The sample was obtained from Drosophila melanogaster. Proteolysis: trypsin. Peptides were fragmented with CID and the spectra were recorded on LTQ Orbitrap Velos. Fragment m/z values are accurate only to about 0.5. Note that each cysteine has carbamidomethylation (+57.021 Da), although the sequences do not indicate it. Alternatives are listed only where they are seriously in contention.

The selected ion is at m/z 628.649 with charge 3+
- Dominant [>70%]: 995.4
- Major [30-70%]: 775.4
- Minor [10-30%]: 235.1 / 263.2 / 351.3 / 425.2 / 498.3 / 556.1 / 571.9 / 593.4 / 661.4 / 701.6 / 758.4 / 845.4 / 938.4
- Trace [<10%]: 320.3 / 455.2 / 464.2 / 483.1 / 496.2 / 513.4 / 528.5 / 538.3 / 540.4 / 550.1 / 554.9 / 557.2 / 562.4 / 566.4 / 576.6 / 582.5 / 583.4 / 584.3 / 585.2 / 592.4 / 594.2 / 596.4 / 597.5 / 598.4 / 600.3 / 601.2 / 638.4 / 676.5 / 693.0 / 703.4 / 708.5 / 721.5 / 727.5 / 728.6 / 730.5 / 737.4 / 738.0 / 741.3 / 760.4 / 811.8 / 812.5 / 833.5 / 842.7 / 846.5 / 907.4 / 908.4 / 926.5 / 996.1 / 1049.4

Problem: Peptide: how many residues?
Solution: 17 residues long.

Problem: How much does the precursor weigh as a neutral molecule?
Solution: 1882.925 Da = 3 × (m/z − 1.00728).

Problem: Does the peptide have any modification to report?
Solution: No modification to report.

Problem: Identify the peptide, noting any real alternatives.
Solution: EAPLAGVCQLSGYIYSR
Certainty: 0.99

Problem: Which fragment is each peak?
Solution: 351.3 -> y5 2+; 425.2 -> y3; 455.2 -> b9-H2O 2+ or b9-NH3 2+; 538.3 -> y4; 592.4 -> b12 2+; 638.4 -> b7; 701.6 -> y12 2+; 721.5 -> b14-H2O 2+; 737.4 -> y13 2+; 758.4 -> y6; 845.4 -> y7; 846.5 -> y7 iso1; 926.5 -> b9

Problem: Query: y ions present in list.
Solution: y3, y4, y5, y6, y7, y12 and y13.

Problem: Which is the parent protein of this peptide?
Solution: FI02859p (CG12338-RA, B5RIJ4), residues 98 to 114; the same sequence is also encoded elsewhere (other genes: 1).

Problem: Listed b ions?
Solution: b7, b9 and b12.

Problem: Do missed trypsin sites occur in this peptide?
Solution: Missed cleavages: none.